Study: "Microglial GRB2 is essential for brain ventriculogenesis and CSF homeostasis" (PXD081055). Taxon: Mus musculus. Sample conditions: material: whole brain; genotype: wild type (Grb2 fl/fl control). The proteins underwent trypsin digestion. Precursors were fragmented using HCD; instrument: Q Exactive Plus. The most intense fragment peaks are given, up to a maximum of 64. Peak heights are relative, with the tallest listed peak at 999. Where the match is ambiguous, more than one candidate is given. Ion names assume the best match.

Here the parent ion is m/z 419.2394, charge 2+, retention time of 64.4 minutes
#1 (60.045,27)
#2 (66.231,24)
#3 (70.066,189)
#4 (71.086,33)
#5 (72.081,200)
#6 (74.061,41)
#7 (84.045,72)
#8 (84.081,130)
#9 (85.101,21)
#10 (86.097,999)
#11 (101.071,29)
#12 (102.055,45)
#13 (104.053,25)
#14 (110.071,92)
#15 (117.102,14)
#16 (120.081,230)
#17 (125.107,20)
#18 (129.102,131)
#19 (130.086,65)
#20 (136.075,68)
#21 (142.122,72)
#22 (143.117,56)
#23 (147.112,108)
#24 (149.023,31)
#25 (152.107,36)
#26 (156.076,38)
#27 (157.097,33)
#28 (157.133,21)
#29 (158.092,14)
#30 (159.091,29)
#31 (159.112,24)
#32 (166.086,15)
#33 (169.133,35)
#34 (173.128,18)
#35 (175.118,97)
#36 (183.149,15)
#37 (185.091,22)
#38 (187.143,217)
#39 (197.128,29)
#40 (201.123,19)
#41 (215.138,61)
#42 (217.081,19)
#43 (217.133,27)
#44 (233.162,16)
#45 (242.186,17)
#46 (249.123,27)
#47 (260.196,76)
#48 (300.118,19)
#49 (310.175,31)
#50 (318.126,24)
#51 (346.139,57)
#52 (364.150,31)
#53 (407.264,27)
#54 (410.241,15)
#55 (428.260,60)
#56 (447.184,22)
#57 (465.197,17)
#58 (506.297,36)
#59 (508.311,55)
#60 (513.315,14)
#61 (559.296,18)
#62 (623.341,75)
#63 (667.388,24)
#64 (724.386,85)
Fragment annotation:
147.11: y1
260.20: y2
407.26: y3
508.31: y4
623.34: y5
724.39: y6
215.14: b2
129.10: y1-H2O
130.09: y1-NH3
242.19: y2-H2O
197.13: b2-H2O
187.14: a2
217.08: internal TD
249.12: internal TF
346.14: internal DTF-H2O
364.15: internal DTF
465.20: internal TDTF
74.06: immonium T
84.08: immonium K-NH3
86.10: immonium L/I
120.08: immonium F
Call: LTDTFLK, probability 0.99
Modified residues: none
Molecular formula: C39H64N8O12
Precursor mass error: -0.1 ppm
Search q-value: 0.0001
Protein match: Trafficking protein particle complex subunit 13 (Trappc13, Q3TIR1)
Location: 389-395
Protein's organism: Mus musculus
Order not shown by the fragments: none